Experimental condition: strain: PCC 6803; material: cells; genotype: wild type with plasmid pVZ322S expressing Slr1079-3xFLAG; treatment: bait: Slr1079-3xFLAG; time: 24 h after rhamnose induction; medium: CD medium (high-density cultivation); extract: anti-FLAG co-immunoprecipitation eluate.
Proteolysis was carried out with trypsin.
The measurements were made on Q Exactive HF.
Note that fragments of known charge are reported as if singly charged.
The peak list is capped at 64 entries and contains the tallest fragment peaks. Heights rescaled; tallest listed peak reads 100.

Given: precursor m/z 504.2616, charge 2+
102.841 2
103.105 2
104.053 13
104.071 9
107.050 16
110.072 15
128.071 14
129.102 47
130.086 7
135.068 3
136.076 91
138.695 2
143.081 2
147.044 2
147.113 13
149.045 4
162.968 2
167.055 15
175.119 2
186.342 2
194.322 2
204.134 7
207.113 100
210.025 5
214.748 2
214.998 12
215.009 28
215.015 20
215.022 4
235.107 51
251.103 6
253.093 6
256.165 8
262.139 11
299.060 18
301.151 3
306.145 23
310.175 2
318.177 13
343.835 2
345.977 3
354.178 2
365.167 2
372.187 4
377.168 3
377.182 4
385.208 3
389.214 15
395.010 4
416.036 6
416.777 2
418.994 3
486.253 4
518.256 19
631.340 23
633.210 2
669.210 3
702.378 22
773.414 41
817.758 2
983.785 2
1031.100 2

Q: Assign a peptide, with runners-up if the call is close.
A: AYAALEANGK
ID confidence: 99%
Close rivals: nothing close

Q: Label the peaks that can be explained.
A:
* 207.113 = a2
* 136.076 = imm. Y
* 235.107 = b2
* 129.102 = y1-H2O
* 773.414 = y8
* 631.340 = y6
* 306.145 = b3
* 702.378 = y7
* 518.256 = y5
* 389.214 = y4
* 147.113 = y1
* 318.177 = y3
* 256.165 = int. AAL
* 130.086 = y1-NH3
* 204.134 = y2
* 377.182 = b4
* 372.187 = y4-NH3
* 385.208 = int. AALE
* 301.151 = y3-NH3
* 143.081 = int. AA